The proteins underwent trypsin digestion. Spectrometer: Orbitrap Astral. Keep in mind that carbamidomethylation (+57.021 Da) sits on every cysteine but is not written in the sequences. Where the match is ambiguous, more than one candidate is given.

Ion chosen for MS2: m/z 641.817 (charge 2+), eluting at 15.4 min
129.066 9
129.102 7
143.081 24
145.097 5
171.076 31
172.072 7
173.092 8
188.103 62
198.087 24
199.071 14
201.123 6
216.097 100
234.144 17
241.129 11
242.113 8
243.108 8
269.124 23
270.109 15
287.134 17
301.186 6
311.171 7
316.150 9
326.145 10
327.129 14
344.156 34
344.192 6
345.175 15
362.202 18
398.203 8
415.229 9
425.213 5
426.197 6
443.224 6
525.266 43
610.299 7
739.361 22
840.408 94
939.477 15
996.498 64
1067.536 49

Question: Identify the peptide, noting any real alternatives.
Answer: NTAGVTVDYQSK (0.99)

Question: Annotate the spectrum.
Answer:
129.066: AG internal
129.102: y(1)-18
145.097: TA-28 internal
173.092: TA internal
188.103: a(2)
198.087: b(2)-18
199.071: b(2)-17
201.123: VT internal
216.097: b(2)
234.144: y(2)
269.124: b(3)-18
270.109: b(3)-17
287.134: b(3)
316.150: TVD internal
326.145: b(4)-18
327.129: b(4)-17
344.156: b(4)
344.192: y(3)-18
345.175: y(3)-17
362.202: y(3)
415.229: a(5)
425.213: b(5)-18
426.197: b(5)-17
443.224: b(5)
525.266: y(4)
739.361: y(6)
840.408: y(7)
939.477: y(8)
996.498: y(9)
1067.536: y(10)

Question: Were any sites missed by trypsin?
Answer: There are none.

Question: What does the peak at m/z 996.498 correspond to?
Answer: The peak at m/z 996.498 is y(9): the last 9 residues (GVTVDYQSK), charge 1+.

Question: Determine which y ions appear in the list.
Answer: y2, y3, y4, y6, y7, y8, y9 and y10.

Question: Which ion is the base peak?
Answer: m/z 216.097 is b(2): the first 2 residues (NT), charge 1+.